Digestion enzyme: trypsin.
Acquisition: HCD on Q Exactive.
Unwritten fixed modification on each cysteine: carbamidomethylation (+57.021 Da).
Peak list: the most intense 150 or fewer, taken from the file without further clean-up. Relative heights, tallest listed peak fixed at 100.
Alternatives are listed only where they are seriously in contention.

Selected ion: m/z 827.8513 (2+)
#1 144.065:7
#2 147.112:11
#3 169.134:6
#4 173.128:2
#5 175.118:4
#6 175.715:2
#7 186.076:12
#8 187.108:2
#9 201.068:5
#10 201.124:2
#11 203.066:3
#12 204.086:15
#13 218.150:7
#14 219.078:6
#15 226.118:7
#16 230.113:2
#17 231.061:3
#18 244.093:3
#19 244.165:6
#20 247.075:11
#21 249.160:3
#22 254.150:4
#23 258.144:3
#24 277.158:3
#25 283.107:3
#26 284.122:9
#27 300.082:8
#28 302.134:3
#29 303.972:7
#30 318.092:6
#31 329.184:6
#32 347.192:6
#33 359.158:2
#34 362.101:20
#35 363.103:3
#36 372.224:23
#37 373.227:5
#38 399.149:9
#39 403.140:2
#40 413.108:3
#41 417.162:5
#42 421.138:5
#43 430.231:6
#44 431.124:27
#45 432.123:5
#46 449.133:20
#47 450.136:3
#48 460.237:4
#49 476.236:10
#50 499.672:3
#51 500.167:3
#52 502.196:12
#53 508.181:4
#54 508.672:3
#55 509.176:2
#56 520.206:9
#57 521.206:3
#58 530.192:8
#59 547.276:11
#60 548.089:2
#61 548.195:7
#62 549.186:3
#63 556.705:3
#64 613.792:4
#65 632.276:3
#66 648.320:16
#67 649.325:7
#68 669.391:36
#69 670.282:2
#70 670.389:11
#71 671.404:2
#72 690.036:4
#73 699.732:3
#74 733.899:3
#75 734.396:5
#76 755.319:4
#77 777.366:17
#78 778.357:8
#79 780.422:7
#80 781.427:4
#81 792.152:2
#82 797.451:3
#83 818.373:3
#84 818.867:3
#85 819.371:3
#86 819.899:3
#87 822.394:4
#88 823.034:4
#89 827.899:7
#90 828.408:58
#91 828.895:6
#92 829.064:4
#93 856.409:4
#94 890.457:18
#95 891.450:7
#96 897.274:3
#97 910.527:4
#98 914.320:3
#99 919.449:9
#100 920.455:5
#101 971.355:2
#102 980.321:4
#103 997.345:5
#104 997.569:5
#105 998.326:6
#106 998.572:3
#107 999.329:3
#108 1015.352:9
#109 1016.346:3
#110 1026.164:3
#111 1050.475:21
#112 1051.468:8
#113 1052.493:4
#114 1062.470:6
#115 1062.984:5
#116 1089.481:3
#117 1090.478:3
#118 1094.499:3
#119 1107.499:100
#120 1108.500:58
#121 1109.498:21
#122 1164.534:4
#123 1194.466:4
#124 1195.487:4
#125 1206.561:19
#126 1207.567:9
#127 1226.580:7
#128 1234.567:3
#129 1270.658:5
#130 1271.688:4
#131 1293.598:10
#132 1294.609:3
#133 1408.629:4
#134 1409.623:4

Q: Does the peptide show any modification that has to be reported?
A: None.

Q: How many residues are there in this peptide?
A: The peptide is 15 residues long.

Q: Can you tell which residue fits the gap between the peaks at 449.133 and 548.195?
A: The spacing of 99.062 matches valine (V), whose residue mass is 99.068.

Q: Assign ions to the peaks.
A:
m/z 147.112: y1
m/z 218.150: y2
m/z 347.192: y3
m/z 476.236: y4
m/z 547.276: y5
m/z 648.320: y6
m/z 777.366: y7
m/z 1050.475: y9
m/z 1107.499: y10
m/z 1206.561: y11
m/z 1293.598: y12
m/z 1408.629: y13
m/z 247.075: b2
m/z 362.101: b3
m/z 449.133: b4
m/z 548.195: b5
m/z 201.124: y2-NH3
m/z 329.184: y3-H2O
m/z 1089.481: y10-H2O
m/z 1090.478: y10-NH3
m/z 431.124: b4-H2O
m/z 530.192: b5-H2O
m/z 219.078: a2
m/z 421.138: a4
m/z 520.206: a5
m/z 187.108: int. SV
m/z 203.066: int. DS
m/z 231.061: int. DD
m/z 284.122: int. DSV-H2O
m/z 300.082: int. DDS-H2O
m/z 302.134: int. DSV
m/z 318.092: int. DDS
m/z 359.158: int. DSVG
m/z 417.162: int. DDSV
m/z 363.103: b3 M+1
m/z 432.123: b4-H2O M+1
m/z 450.136: b4 M+1
m/z 521.206: a5 M+1
m/z 649.325: y6 M+1
m/z 1108.500: y10 M+1
m/z 1109.498: y10 M+2
m/z 1207.567: y11 M+1
m/z 1294.609: y12 M+1
m/z 1409.623: y13 M+1

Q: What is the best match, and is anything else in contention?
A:
1) MDDSVGCLETAEEAK 99%

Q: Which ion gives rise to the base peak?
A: m/z 1107.499 is identified as y10, representing the last 10 residues (GCLETAEEAK), charge 1+.

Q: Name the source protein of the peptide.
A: Myosin-9 (MYH9, F1MQ37), residues 1373 to 1387; the same sequence is also encoded elsewhere (other genes: 1).

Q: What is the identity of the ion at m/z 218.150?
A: Ion y2 is the peak at m/z 218.150: the last 2 residues (AK), charge 1+.

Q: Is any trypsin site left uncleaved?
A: No missed sites.